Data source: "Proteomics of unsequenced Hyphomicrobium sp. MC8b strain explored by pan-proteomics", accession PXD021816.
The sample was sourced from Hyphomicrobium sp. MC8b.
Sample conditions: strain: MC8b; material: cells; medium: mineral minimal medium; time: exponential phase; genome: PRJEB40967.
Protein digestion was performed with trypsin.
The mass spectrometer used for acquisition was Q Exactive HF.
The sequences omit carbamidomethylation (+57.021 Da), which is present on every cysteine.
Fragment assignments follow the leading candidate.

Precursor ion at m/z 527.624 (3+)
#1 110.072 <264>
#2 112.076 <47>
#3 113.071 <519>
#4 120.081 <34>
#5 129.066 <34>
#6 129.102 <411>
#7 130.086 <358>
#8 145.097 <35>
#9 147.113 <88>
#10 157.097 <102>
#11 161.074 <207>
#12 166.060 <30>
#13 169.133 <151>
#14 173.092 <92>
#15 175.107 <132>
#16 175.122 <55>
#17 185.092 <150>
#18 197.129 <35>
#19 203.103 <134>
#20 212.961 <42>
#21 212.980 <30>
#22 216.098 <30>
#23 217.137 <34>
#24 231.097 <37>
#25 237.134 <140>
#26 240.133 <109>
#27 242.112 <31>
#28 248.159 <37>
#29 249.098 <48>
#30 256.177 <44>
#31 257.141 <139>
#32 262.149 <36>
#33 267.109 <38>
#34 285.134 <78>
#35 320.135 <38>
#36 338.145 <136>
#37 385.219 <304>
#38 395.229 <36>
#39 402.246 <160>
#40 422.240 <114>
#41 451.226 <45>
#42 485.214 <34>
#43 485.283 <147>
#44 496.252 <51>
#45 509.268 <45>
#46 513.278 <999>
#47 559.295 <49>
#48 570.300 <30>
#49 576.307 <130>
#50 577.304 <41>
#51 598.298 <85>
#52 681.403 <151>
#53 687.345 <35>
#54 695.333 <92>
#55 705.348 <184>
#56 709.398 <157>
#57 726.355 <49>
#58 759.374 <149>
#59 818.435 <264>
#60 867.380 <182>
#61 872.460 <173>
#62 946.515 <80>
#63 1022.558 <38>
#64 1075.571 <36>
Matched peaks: [(110.072, "H immonium"), (120.081, "b2-NH3²⁺"), (129.102, "y1-H2O"), (130.086, "y1-NH3"), (147.113, "y1"), (256.177, "b2"), (257.141, "b4²⁺"), (320.135, "AEH-H2O internal"), (338.145, "AEH internal"), (385.219, "b3"), (422.240, "y3"), (451.226, "LAEH internal"), (485.214, "AEHF internal"), (485.283, "a4"), (496.252, "b4-NH3"), (513.278, "b4"), (559.295, "y4"), (681.403, "a6"), (709.398, "b6"), (759.374, "y6"), (872.460, "y7"), (1022.558, "b9")]
Best hit: RVEQPVLAEHFQK
Certainty: 0.99
Formula: C71H113N21O20 | Calculated monoisotopic mass: 1579.8471 Da | Explained intensity: 50% | Bonds covered: 8 of 12 | Source protein: DNA polymerase III subunit gamma/tau (dnaX, A0A1I7MVL8) | Position in protein: 202-214 | Observed mass: 1579.850 Da | Order not shown by the fragments: R1-V2, P5-V6, A8-E9, F11-Q12